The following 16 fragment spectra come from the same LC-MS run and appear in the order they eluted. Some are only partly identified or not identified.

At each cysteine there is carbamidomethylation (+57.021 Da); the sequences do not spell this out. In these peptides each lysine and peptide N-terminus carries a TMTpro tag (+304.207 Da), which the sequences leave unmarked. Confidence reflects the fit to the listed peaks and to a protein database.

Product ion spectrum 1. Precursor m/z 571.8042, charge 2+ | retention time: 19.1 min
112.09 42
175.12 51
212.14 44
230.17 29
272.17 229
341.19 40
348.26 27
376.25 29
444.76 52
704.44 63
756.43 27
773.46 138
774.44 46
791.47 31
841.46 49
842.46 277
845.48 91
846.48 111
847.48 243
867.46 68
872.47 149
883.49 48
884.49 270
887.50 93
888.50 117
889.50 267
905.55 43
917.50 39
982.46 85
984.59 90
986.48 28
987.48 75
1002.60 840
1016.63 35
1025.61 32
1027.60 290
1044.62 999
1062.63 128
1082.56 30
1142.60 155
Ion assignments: 272.17 (y2) | 1142.60 (parent) | 773.46 (b5-H3PO4) | 704.44 (b4) | 175.12 (y1) | 112.09 (imm. R-NH3) | 341.19 (y3-H3PO4) | 376.25 (b1) | 348.26 (a1)
Best candidate: AATRS[Phospho]PR
Confidence: low, 55%
Alternatives: SRVGS[Phospho]PR [very low, 35%]
More than one sequence is compatible with the scan.
Measured neutral mass: 1141.594 Da

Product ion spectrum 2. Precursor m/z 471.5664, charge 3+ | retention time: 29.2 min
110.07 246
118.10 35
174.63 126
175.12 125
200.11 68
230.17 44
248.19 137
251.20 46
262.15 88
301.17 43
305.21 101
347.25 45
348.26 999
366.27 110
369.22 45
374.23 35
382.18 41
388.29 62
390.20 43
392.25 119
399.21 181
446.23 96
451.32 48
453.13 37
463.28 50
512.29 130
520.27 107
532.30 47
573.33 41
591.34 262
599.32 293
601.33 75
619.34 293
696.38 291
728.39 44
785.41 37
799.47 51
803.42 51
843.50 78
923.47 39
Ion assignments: 619.34 (b4-H3PO4) | 599.32 (y5) | 696.38 (y6) | 110.07 (imm. H) | 399.21 (y3) | 512.29 (y4) | 175.12 (y1) | 392.25 (b1) | 305.21 (whole tag) | 262.15 (y2) | 200.11 (y3(2+)) | 803.42 (b6-H3PO4) | 463.28 (b2) | 532.30 (b3-H3PO4) | 382.18 (y3-NH3) | 923.47 (y9-H3PO4)
Best candidate: SAS[Phospho]SPSLHSR
Confidence: low, 50%
Alternatives: SASS[Phospho]PSLHSR [low, 50%]
The site of the modification is ambiguous.
Taxon: Rattus norvegicus
Measured neutral mass: 1411.677 Da

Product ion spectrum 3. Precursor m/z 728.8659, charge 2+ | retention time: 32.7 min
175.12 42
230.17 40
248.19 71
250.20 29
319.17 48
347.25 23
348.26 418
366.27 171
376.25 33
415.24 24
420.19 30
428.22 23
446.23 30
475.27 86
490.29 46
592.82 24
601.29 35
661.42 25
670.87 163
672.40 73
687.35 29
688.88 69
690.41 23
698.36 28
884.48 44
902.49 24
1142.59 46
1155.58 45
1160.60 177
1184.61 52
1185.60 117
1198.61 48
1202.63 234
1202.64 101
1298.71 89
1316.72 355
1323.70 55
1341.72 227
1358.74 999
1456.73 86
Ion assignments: 348.26 (a1) | 475.27 (y4) | 672.40 (b4-H3PO4) | 319.17 (y3) | 490.29 (b2) | 884.48 (b6-H3PO4) | 175.12 (y1) | 376.25 (b1) | 687.35 (y6) | 592.82 (b9-H3PO4(2+))
Best candidate: ANLS[Phospho]PDRGSR
Confidence: fairly high, 95%
Molecular formula: C50[13C]7H99N18[15N]2O22P
Measured neutral mass: 1455.717 Da

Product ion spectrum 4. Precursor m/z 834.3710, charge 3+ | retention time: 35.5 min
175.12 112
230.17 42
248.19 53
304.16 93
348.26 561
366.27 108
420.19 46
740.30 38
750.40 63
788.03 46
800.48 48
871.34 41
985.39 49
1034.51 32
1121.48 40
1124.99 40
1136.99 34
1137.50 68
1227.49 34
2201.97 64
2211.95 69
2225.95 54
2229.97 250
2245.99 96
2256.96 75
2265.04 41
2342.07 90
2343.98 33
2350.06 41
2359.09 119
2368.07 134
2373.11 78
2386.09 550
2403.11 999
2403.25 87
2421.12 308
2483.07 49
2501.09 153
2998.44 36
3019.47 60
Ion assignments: 2501.09 (parent) | 175.12 (y1) | 304.16 (y2) | 985.39 (y7) | 800.48 (b4-H3PO4) | 871.34 (y6) | 740.30 (y5) | 1227.49 (y9)
Best candidate: RRNS[Phospho]TSSTNQNMFCEER
Confidence: low, 45%
Alternatives: RRNSTS[Phospho]STNQNMFCEER [very low, 15%]; RRNSTSS[Phospho]TNQNMFCEER [very low, 15%]; RRNSTSST[Phospho]NQNMFCEER [very low, 10%]
The site of the modification is ambiguous.
Taxon: Rattus norvegicus
Measured neutral mass: 2500.091 Da

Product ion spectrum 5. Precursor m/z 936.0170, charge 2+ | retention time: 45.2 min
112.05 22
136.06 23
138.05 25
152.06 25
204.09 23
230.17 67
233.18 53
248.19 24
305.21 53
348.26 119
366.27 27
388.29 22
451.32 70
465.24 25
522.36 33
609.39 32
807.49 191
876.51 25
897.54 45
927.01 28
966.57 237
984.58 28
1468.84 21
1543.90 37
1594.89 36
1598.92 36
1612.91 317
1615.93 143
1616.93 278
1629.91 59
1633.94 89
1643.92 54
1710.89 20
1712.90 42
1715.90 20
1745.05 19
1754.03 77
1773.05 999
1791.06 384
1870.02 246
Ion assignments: 966.57 (b3-H3PO4) | 807.49 (y5) | 451.32 (y1) | 305.21 (whole tag) | 897.54 (b2) | 522.36 (y2) | 609.39 (y3) | 927.01 (parent-H2O(2+)) | 465.24 (b1) | 876.51 (y6-H3PO4)
Best candidate: CKS[Phospho]PTSAK
Confidence: high, 98%
Molecular formula: C59[13C]21H139N14[15N]6O25PS
Taxon: Rattus norvegicus
Measured neutral mass: 1870.019 Da

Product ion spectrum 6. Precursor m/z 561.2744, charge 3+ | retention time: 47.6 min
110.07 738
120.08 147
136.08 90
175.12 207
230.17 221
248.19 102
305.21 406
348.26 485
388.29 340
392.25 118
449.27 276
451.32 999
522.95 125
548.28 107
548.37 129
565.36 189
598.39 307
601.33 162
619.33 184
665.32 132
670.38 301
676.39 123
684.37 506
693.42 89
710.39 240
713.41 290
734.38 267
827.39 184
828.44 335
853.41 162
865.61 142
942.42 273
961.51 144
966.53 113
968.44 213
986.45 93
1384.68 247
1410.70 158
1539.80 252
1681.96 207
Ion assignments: 451.32 (y1) | 110.07 (imm. H) | 305.21 (whole tag) | 828.44 (y4) | 598.39 (y2) | 713.41 (y3) | 449.27 (b2) | 619.33 (b4-H3PO4) | 120.08 (imm. F) | 986.45 (b7-H3PO4)
Best candidate: GSTS[Phospho]HDDFK
Confidence: medium, 65%
Alternatives: GST[Phospho]SHDDFK [very low, 35%]
The site of the modification is ambiguous.
Taxon: Rattus norvegicus
Measured neutral mass: 1680.801 Da

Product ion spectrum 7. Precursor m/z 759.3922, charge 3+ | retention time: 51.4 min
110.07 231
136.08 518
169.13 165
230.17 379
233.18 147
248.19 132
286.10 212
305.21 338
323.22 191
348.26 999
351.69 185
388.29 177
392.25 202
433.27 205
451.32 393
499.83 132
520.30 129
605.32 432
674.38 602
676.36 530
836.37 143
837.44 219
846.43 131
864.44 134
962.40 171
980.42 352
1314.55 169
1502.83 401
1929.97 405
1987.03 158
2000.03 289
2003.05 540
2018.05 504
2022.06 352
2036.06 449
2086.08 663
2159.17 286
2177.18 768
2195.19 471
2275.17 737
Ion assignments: 676.36 (b4-H3PO4) | 136.08 (imm. Y) | 1502.83 (y7) | 451.32 (y1) | 305.21 (whole tag) | 433.27 (b1) | 864.44 (b10-H3PO4(2+)) | 499.83 (y3(2+)) | 520.30 (b2)
Best candidate: QSSS[Phospho]PYEDKDK
Confidence: medium, 70%
Alternatives: QSS[Phospho]SPYEDKDK [very low, 30%]
The site of the modification is ambiguous.
Measured neutral mass: 2275.155 Da

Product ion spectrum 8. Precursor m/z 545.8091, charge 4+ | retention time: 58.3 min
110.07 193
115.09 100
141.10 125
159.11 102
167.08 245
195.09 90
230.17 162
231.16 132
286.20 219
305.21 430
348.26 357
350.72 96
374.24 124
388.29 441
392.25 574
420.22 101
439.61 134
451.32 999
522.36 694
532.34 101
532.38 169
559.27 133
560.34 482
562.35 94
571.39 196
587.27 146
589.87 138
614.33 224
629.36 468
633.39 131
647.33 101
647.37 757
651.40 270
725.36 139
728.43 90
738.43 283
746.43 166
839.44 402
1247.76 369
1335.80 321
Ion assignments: 451.32 (y1) | 647.37 (b4) | 522.36 (y2) | 392.25 (b1) | 560.34 (b3) | 629.36 (b4-H2O) | 305.21 (whole tag) | 1247.76 (b7-H3PO4) | 738.43 (y4) | 651.40 (y3) | 532.38 (internal VK) | 746.43 (b5) | 589.87 (b6(2+)) | 633.39 (y3-H2O) | 532.34 (a3) | 728.43 (b5-H2O)
Best candidate: SPASVKS[Phospho]PSEAK
Confidence: high, 98%
Molecular formula: C74[13C]21H162N17[15N]6O31P
Taxon: Rattus norvegicus
Measured neutral mass: 2179.207 Da

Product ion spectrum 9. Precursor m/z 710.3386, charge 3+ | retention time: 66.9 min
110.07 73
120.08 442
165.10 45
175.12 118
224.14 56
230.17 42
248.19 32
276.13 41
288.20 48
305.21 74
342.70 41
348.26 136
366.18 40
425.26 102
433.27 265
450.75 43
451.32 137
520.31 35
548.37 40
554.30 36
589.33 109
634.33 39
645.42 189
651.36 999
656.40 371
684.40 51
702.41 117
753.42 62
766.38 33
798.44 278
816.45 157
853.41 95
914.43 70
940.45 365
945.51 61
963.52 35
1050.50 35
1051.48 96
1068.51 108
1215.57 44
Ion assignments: 651.36 (y5) | 120.08 (imm. F) | 940.45 (y8) | 433.27 (b1) | 816.45 (b5-H3PO4) | 175.12 (y1) | 702.41 (b4-H3PO4) | 589.33 (b3-H3PO4) | 1068.51 (y9) | 425.26 (y3) | 1051.48 (y9-NH3) | 853.41 (y7) | 305.21 (whole tag) | 110.07 (imm. H) | 914.43 (b5) | 288.20 (y2) | 1215.57 (y10) | 276.13 (internal FQ) | 634.33 (y5-NH3) | 554.30 (y4) | 1050.50 (y9-H2O) | 520.31 (b2) | 963.52 (b6-H3PO4) | 766.38 (y6)
Best candidate: QSS[Phospho]LNFQSSDPEHIR
Confidence: fairly high, 95%
Molecular formula: C81[13C]7H139N24[15N]2O33P
Measured neutral mass: 2127.994 Da

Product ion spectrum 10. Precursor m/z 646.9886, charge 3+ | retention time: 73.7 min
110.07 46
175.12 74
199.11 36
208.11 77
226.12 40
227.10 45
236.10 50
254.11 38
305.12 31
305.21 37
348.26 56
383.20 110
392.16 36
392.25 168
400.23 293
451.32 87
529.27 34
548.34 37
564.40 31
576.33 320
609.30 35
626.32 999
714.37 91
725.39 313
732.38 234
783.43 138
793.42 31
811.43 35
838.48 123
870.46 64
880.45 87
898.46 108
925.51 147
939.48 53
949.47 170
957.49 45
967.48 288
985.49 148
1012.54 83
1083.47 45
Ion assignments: 626.32 (y5) | 576.33 (b3) | 725.39 (y6) | 400.23 (y3) | 732.38 (b5-H3PO4) | 392.25 (b1) | 925.51 (y8) | 838.48 (y7) | 383.20 (y3-NH3) | 1012.54 (y9) | 175.12 (y1) | 227.10 (internal PE) | 1083.47 (b8-H2O) | 226.12 (internal PQ) | 548.34 (a3) | 305.21 (whole tag) | 199.11 (internal PE-CO) | 609.30 (y5-NH3) | 529.27 (y4)
Best candidate: SPSSS[Phospho]PSSIVPEPQR
Confidence: medium, 70%
Alternatives: SPSS[Phospho]SPSSIVPEPQR [very low, 25%]
The site of the modification is ambiguous.
Taxon: Rattus norvegicus
Measured neutral mass: 1937.944 Da

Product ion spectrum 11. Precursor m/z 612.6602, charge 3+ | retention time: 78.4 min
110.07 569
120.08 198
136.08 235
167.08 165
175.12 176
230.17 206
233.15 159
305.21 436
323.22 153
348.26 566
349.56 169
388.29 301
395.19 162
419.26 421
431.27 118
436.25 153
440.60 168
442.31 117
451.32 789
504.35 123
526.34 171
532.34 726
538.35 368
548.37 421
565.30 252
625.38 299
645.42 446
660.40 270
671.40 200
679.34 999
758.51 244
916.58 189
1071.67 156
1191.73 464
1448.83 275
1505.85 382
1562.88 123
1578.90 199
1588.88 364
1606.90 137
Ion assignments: 532.34 (b2) | 110.07 (imm. H) | 1191.73 (b8-H3PO4) | 645.42 (b3) | 305.21 (whole tag) | 419.26 (b1) | 1505.85 (b11-H3PO4) | 1448.83 (b10-H3PO4) | 660.40 (b9-H3PO4(2+)) | 758.51 (b4) | 526.34 (b6(2+)) | 233.15 (y2) | 1606.90 (b12-H3PO4) | 504.35 (a2)
Best candidate: NLLLHRAS[Phospho]QEGTI
Confidence: high, 99%
Molecular formula: C70[13C]7H132N21[15N]2O26P
Taxon: Rattus norvegicus
Measured neutral mass: 1834.959 Da

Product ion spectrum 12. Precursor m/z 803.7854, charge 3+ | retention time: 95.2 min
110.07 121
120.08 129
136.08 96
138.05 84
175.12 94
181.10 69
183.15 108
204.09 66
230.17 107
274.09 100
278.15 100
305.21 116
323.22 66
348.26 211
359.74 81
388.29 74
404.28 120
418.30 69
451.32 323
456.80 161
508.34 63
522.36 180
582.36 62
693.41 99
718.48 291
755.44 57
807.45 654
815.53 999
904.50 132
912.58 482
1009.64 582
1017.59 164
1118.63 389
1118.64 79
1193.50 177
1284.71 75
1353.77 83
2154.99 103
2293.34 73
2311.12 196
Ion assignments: 815.53 (y5) | 807.45 (b5) | 1009.64 (y7) | 912.58 (y6) | 451.32 (y1) | 718.48 (y4) | 522.36 (y2) | 1017.59 (b7) | 456.80 (y6(2+)) | 904.50 (b6) | 404.28 (b1) | 305.21 (whole tag) | 693.41 (b4) | 359.74 (y4(2+)) | 1118.64 (b8)
Best candidate: VTSTNPLTTT[Phospho]PPPPVAK
Confidence: medium, 70%
Alternatives: VTSTNPLTT[Phospho]TPPPPVAK [very low, 20%]
The site of the modification is ambiguous.
Taxon: Rattus norvegicus
Measured neutral mass: 2408.334 Da

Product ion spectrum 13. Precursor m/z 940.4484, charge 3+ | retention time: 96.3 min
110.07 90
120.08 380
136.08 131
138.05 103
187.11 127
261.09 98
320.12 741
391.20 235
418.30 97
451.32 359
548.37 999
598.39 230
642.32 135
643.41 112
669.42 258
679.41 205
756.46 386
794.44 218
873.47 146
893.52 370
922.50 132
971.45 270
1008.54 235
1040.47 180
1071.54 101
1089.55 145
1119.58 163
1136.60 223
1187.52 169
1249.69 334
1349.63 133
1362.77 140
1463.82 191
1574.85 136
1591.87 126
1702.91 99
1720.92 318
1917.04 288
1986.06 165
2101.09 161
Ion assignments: 548.37 (y2) | 451.32 (y1) | 971.45 (b6) | 794.44 (y4) | 679.41 (y3) | 1040.47 (b7-H2O) | 1187.52 (b8) | 873.47 (b6-H3PO4) | 1089.55 (b8-H3PO4) | 642.32 (b3) | 1349.63 (b10-H3PO4) | 922.50 (y5) | 136.08 (imm. Y)
Best candidate: S[Phospho]VASNQSEMEYSSLQDMPK
Confidence: low, 60%
Alternatives: SVAS[Phospho]NQSEMEYSSLQDMPK [very low, 25%]
The site of the modification is ambiguous.
Measured neutral mass: 2818.323 Da

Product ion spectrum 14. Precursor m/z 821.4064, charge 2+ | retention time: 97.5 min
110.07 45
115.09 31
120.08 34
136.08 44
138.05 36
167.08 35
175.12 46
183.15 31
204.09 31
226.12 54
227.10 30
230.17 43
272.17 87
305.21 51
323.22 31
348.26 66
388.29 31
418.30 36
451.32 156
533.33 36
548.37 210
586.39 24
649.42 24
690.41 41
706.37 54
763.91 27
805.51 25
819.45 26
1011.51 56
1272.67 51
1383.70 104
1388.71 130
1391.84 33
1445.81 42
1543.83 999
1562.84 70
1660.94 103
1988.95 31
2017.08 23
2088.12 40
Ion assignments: 272.17 (y2) | 1011.51 (y9-H3PO4) | 305.21 (whole tag) | 1272.67 (b9-H3PO4) | 175.12 (y1) | 418.30 (b1) | 533.33 (b2)
Best candidate: LDLIS[Phospho]EGEEPR
Confidence: fairly high, 90%
Molecular formula: C61[13C]7H114N15[15N]2O27P
Taxon: Rattus norvegicus
Measured neutral mass: 1640.798 Da

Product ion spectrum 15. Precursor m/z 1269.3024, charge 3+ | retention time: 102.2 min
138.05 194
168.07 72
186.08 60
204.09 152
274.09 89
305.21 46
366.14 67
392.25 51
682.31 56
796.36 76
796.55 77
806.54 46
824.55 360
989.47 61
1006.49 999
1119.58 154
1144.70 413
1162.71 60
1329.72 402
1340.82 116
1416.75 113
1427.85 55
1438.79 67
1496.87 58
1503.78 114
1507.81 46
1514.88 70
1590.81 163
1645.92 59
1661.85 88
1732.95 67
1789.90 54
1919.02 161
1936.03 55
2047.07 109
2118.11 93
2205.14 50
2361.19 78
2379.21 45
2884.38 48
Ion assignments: 1006.49 (y9) | 1144.70 (b6-H3PO4) | 1329.72 (y12) | 824.55 (b2) | 1590.81 (y15) | 1919.02 (b14-H3PO4) | 1119.58 (y10) | 1340.82 (b8-H3PO4) | 1503.78 (y14) | 1416.75 (y13) | 2047.07 (b15-H3PO4) | 2118.11 (b16-H3PO4) | 1661.85 (y16) | 796.55 (a2) | 796.36 (y7) | 1514.88 (b10-H3PO4) | 1438.79 (b8) | 1732.95 (b12-H3PO4) | 989.47 (y9-NH3) | 1645.92 (b11-H3PO4) | 682.31 (y6) | 1427.85 (b9-H3PO4) | 1789.90 (y17) | 392.25 (b1) | 2205.14 (b17-H3PO4) | 2884.38 (y29-H3PO4) | 806.54 (b2-H2O) | 305.21 (whole tag) | 1507.81 (b9-H2O) | 2379.21 (b19-H3PO4)
Best candidate: SKPPGS[Phospho]PVSSMSADQASSSPLLPLNSGEFSR
Confidence: fairly high, 85%
Alternatives: SKPPGSPVS[Phospho]SMSADQASSSPLLPLNSGEFSR [very low, 10%]
The site of the modification is ambiguous.
Molecular formula: C148[13C]14H264N39[15N]4O57PS
Taxon: Rattus norvegicus
Measured neutral mass: 3804.885 Da

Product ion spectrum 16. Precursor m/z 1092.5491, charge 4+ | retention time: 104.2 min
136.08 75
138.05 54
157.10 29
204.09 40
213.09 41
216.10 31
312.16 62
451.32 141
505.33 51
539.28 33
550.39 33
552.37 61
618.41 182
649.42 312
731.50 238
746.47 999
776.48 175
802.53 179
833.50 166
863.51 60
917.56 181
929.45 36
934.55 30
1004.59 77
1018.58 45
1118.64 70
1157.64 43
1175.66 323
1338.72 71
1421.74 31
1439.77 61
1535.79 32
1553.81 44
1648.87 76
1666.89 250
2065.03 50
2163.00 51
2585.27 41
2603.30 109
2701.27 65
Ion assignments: 746.47 (y4) | 1175.66 (b9) | 649.42 (y3) | 1666.89 (b13) | 731.50 (b4) | 618.41 (b3) | 917.56 (b6) | 802.53 (b5) | 833.50 (y5) | 451.32 (y1) | 2603.30 (y22-H3PO4) | 1004.59 (b7) | 1648.87 (b13-H2O) | 136.08 (imm. Y) | 1338.72 (b10) | 1118.64 (b8) | 2701.27 (y22) | 312.16 (internal PDV) | 552.37 (y2) | 1439.77 (b11) | 2163.00 (y17) | 505.33 (b2) | 2065.03 (y17-H3PO4) | 1018.58 (y7) | 1553.81 (b12) | 1157.64 (b9-H2O) | 213.09 (internal PD) | 539.28 (internal PDVVQ) | 1535.79 (b12-H2O) | 216.10 (internal TN) | 1421.74 (b11-H2O)
Best candidate: SLLLADSNGYTNLPDVVQPSHS[Phospho]PTENSQGQSPPTK
Confidence: low, 60%
Alternatives: SLLLADSNGYTNLPDVVQPS[Phospho]HSPTENSQGQSPPTK [very low, 15%]; SLLLADSNGYTNLPDVVQPSHSPTENS[Phospho]QGQSPPTK [very low, 15%]; SLLLADSNGYTNLPDVVQPSHSPT[Phospho]ENSQGQSPPTK [very low, 5%]
The site of the modification is ambiguous.
Taxon: Rattus norvegicus
Measured neutral mass: 4366.167 Da

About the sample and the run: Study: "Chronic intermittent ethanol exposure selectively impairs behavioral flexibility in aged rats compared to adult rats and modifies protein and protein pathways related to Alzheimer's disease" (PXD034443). Organism: Rattus norvegicus. Recorded for this sample: material: hippocampus; time: aged (70 weeks old at start); extract: phosphopeptide enrichment; tmt mix: ethanol gavage and water gavage rats; fraction: 5. For digestion, trypsin was used. The instrument used was Q Exactive HF.